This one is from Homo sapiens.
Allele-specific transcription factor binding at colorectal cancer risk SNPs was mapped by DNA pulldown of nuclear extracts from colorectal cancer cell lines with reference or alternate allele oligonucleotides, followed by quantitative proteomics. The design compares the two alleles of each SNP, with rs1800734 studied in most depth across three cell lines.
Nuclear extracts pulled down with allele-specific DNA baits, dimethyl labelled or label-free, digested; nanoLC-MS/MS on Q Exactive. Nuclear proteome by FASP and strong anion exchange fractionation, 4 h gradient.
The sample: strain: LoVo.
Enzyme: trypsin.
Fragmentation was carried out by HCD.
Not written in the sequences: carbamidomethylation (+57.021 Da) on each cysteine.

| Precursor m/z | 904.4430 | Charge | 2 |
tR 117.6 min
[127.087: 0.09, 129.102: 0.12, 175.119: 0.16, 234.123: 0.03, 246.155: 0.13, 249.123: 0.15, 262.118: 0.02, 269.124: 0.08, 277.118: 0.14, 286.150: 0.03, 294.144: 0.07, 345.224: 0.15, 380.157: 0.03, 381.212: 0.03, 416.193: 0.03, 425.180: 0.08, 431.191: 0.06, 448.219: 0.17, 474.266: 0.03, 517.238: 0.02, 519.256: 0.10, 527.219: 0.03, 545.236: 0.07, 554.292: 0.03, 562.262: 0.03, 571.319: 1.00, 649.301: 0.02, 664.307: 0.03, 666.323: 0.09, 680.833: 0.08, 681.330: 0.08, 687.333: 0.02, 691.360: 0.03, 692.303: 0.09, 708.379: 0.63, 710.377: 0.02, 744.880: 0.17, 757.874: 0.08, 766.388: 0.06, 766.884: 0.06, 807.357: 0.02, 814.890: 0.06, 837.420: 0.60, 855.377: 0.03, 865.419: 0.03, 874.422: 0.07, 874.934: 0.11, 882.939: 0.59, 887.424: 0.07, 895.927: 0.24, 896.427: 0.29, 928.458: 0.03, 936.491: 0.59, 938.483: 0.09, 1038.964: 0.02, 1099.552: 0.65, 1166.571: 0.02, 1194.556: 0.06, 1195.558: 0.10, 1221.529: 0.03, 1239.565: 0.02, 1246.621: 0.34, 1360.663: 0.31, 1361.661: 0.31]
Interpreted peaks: 175.119 (y1 +R); 246.155 (y2 +A); 345.224 (y3 +V); 474.266 (y4 +E); 571.319 (y5 +P); 708.379 (y6 +H); 837.420 (y7 +E); 936.491 (y8 +V); 1099.552 (y9 +Y); 1246.621 (y10 +F); 1360.663 (y11 +N); 680.833 (y11²⁺); 744.880 (y12²⁺ +K); 448.219 (b3 +[+43.0058]-FEK); 562.262 (b4 +N); 554.292 (y5-NH3); 431.191 (b3-NH3); 545.236 (b4-NH3); 692.303 (b5-NH3); 895.927 (p-NH3²⁺); 234.123 (int. NF-CO); 262.118 (int. NF); 425.180 (int. NFY); 519.256 (int. EKNF); 681.330 (y11²⁺ iso1); 896.427 (p-NH3²⁺ iso1); 1361.661 (y11 iso1)
Best candidate: [+43.0058]-FEKNFYVEHPEVAR (0.75); or FEK[+43.0058]NFYVEHPEVAR (0.20)
Too few site-determining ions to place the modification firmly.
Organism: Homo sapiens
Measured neutral mass: 1806.871 Da